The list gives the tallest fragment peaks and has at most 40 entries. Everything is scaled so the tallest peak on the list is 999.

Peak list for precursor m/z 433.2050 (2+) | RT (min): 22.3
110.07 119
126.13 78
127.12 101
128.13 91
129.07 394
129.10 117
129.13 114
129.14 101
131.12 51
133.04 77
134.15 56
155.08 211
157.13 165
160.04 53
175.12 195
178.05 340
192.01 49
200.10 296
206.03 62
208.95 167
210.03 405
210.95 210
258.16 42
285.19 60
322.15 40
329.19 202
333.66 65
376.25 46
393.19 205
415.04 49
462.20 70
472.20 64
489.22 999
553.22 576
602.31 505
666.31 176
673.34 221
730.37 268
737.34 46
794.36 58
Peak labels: {"175.12": "y1 +R", "322.15": "y2 +M[Oxidation]", "393.19": "y3 +A", "553.22": "y4 +C[Carbamidomethyl]", "666.31": "y5 +L", "333.66": "y5^2", "737.34": "y6 +A", "794.36": "y7 +G", "129.07": "b2 +AG", "200.10": "b3 +A", "258.16": "y2-CH4SO", "329.19": "y3-CH4SO", "489.22": "y4-CH4SO", "602.31": "y5-CH4SO", "673.34": "y6-CH4SO", "730.37": "y7-CH4SO", "133.04": "imm C(cam)"}
First choice: AGALC[Carbamidomethyl]AM[Oxidation]R
Confidence: secure
Formula: C33H60N12O11S2; Theoretical neutral mass: 864.3946 Da; Share of listed intensity explained: 61%; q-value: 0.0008; Protein's organism: Mus musculus; Observed mass: 864.395 Da; Order not shown by the fragments: none

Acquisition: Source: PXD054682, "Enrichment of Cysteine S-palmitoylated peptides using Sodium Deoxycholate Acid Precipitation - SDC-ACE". Species in the dataset: Acyrthosiphon pisum and Mus musculus. The sample: material: tissue membrane protein fraction (pooled TMT mix of six tissues); tmt channels: kidney, heart, brain, liver, brown adipose tissue, white adipose tissue (2 replicates each), tissue mixture; extract: SDC-ACE enriched de-palmitoylated peptides; method: TMTpro labelling, high pH RP fractionation, Orbitrap Exploris 480, HCD; fraction: high pH fraction 03. The digestion used trypsin. MS2 fragmentation method: HCD.